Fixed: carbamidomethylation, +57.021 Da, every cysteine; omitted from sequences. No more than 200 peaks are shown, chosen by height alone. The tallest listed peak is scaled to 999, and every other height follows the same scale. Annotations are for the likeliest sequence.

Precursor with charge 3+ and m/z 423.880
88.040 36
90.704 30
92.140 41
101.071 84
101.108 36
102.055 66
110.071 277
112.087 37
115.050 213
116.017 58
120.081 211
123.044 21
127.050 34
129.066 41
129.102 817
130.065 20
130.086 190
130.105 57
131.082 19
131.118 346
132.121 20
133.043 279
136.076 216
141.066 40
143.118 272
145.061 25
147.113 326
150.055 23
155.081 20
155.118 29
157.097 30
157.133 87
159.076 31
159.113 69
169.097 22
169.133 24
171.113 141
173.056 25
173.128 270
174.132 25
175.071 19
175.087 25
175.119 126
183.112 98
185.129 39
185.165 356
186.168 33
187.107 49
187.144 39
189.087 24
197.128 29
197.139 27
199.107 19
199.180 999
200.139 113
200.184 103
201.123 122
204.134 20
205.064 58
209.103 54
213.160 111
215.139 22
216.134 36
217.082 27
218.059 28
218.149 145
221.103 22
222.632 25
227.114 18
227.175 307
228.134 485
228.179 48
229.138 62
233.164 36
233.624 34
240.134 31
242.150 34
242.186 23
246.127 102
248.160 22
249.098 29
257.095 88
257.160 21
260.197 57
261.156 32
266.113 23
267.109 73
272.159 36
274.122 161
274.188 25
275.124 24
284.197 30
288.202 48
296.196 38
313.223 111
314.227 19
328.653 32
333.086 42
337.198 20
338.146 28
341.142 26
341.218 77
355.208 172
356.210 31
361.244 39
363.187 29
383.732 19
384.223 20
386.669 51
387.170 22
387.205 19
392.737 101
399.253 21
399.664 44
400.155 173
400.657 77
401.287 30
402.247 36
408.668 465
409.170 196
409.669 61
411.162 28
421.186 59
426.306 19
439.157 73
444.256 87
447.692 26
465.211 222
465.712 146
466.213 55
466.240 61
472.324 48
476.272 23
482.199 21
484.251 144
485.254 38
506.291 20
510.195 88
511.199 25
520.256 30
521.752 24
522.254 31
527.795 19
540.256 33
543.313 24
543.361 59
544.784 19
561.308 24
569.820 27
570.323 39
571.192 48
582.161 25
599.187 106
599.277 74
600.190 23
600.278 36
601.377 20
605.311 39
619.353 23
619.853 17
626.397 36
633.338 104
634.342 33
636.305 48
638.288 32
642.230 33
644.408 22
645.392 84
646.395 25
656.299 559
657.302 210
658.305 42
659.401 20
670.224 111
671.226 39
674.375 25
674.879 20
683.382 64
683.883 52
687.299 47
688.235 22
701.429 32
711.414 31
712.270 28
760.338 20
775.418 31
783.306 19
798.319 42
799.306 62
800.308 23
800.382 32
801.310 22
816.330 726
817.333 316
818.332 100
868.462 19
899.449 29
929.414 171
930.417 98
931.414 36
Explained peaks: 129.102 -> y1-H2O+ | 816.330 -> y7+ | 656.299 -> y6+ | 228.134 -> b3+ | 408.668 -> y7++ | 147.113 -> y1+ | 817.333 -> y7+ M+1 | 133.043 -> immonium C(cam) | 110.071 -> immonium H | 465.211 -> y8++ | 115.050 -> b2+ | 657.302 -> y6+ M+1 | 409.170 -> y7++ M+1 | 130.086 -> y1-NH3+ | 400.155 -> y7-NH3++ | 355.208 -> y3+ | 929.414 -> y8+ | 465.712 -> y8++ M+1 | 218.149 -> y2+ | 484.251 -> y4+ | 201.123 -> y2-NH3+ | 200.139 -> a3+ | 313.223 -> a4+ | 818.332 -> y7+ M+2 | 930.417 -> y8+ M+1 | 400.657 -> y7-NH3++ M+1 | 341.218 -> b4+ | 599.277 -> y5+ | 439.157 -> GN[Deamidated]EH internal | 102.055 -> immonium E | 229.138 -> b3+ M+1 | 799.306 -> y7-NH3+ | 466.240 -> y4-H2O+ | 409.669 -> y7++ M+2 | 130.105 -> y1-H2O+ M+1 | 466.213 -> y8++ M+2 | 399.664 -> y7-H2O++ | 658.305 -> y6+ M+2 | 798.319 -> y7-H2O+ | 333.086 -> CGN[Deamidated] internal | 485.254 -> y4+ M+1 | 101.108 -> immonium K | 600.278 -> y5+ M+1 | 931.414 -> y8+ M+2 | 233.624 -> y4-H2O++ | 638.288 -> y6-H2O+ | 328.653 -> y6++ | 356.210 -> y3+ M+1 | 522.254 -> y9++ M+1 | 284.197 -> GLI internal | 338.146 -> EHA internal | 521.752 -> y9++ | 800.308 -> y7-NH3+ M+1 | 801.310 -> y7-NH3+ M+2 | 337.198 -> y3-H2O+ | 387.205 -> ILC internal | 314.227 -> a4+ M+1
Sequence: GGLILCGN[Deamidated]EHAK
Confidence: almost certain
Close rivals: none
PTMs: deamidation on N8 | Elemental formula: C53H88N16O18S | Calculated monoisotopic mass: 1268.6183 Da | Share of listed intensity explained: 49% | Organism: Acetivibrio thermocellus | Neutral mass: 1268.618 Da

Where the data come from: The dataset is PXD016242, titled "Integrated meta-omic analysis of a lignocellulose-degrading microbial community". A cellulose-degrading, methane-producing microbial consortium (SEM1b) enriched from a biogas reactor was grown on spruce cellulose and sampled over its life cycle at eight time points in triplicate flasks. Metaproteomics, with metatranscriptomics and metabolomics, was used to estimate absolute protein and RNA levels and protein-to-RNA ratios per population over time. Experimental condition: organism: SEM1b microbial consortium (Ruminiclostridium thermocellum, Coprothermobacter proteolyticus, Methanothermobacter thermautotrophicus and others); material: cells from culture; medium: spruce cellulose medium; time: 23 h. Proteins were proteolysed with trypsin. Fragmentation by HCD; spectra measured on Q Exactive.